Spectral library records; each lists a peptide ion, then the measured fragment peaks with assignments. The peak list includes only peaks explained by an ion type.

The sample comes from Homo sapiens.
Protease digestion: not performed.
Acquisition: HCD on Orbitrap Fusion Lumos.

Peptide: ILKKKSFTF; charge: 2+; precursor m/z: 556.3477
120.0808;70% immonium F, 166.0861;19% y1, 199.1803;69% a2, 227.1758;19% b2, 267.1339;25% y2, 443.2629;73% y7 2+, 473.8088;28% b8 2+, 499.8047;70% y8 2+
611.3154;19% y5-H2O, 629.3267;32% y5, 757.4234;43% y6, 885.5198;100% y7, 998.5972;16% y8
Reliability: very high, 99%

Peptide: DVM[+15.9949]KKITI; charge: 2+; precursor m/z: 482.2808
132.1019;54% y1, 187.1077;100% a2, 215.1025;26% b2, 215.1389;11% y2-H2O, 233.1495;48% y2, 300.6632;6% b5-H2O 2+, 343.2339;16% y6-CH4SO 2+, 357.2035;5% b6-H2O 2+
362.1380;11% b3, 366.2081;5% b6 2+, 370.2805;5% KKI internal, 375.2334;34% y6 2+, 392.7684;13% y7-CH4SO 2+, 404.2322;5% M[+15.9949]KK internal, 407.7240;6% b7-H2O 2+, 416.7336;13% b7 2+
424.7671;24% y7 2+, 450.2815;98% precursor-CH4SO 2+, 473.2758;11% precursor-H2O 2+, 473.7692;12% precursor-NH3 2+, 474.3288;11% y4, 517.3170;8% M[+15.9949]KKI internal, 600.3114;5% b5-H2O, 602.4238;22% y5
618.3256;11% b5, 685.4611;32% y6-CH4SO, 713.3998;7% b6-H2O, 731.4064;22% b6, 749.4598;31% y6, 768.4619;5% b7-CH4SO, 832.4670;7% b7
Reliability: very high, 99%

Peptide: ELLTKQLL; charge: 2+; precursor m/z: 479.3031
132.1020;48% y1, 212.1390;4% TK-H2O internal, 214.1549;3% QL-CO internal, 215.1391;100% a2, 225.1236;14% b2-H2O, 227.1756;2% y2-H2O, 230.1500;21% TK internal, 242.1500;9% QL internal
243.1340;29% b2, 245.1862;11% y2, 257.1607;3% KQ internal, 325.2240;4% LTK-H2O internal, 338.2076;9% b3-H2O, 340.1989;4% TKQ-H2O internal, 343.2343;9% LTK internal, 348.2089;4% b6-H2O 2+
355.2339;11% y3-H2O, 356.2172;6% b3, 358.2089;17% TKQ internal, 358.2391;3% y6 2+, 370.2450;9% KQL internal, 373.2454;10% y3, 439.2552;17% b4-H2O, 471.2928;38% LTKQ internal
501.3399;30% y4, 567.3506;18% b5-H2O, 584.3769;41% y5-H2O, 602.3876;55% y5, 695.4091;47% b6-H2O, 697.4626;8% y6-H2O, 698.4521;5% y6-NH3, 713.4213;13% b6
715.4719;37% y6, 808.4939;19% b7-H2O, 826.5038;7% b7
Reliability: very high, 99%